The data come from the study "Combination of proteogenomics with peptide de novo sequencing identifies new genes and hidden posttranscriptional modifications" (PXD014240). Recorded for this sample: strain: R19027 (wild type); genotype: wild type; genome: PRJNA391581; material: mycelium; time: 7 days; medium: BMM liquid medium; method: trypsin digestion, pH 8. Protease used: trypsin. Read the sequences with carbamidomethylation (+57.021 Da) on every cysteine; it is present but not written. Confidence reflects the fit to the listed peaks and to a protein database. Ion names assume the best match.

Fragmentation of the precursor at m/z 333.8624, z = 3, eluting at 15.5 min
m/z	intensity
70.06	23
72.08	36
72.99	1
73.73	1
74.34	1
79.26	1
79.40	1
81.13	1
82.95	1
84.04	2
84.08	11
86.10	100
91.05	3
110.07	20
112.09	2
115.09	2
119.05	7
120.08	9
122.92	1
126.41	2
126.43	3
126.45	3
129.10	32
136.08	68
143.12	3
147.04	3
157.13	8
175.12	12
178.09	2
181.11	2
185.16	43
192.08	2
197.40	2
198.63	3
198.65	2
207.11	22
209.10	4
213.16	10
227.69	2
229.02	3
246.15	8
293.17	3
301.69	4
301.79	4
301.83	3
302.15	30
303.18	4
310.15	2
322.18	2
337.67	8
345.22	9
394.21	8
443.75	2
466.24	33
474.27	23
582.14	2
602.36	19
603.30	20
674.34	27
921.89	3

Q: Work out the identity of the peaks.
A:
Imm-L/I	86.10
Imm-Y	136.08
a(2)	185.16
Imm-V	72.08
y(3)	466.24
y(4) 2+	302.15
y(5)	674.34
Imm-H	110.07
y(4)	603.30
y(1)	175.12
b(2)	213.16
y(5) 2+	337.67
y(6) 2+	394.21
y(2)	303.18
int(AH)	209.10
int(LAH)	322.18
y(7) 2+	443.75
Imm-R-NH3	112.09
int(AH-CO)	181.11
Imm-Q-NH3	84.04

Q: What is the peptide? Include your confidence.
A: LVLAHYQR
Estimated probability: 0.99

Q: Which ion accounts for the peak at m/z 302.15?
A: The m/z 302.15 peak is y(4) 2+, meaning the last 4 residues (HYQR), charge 2+.

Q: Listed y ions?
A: y1, y2, y3, y4, y5, y6 and y7.

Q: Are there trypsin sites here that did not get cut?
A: Zero missed sites.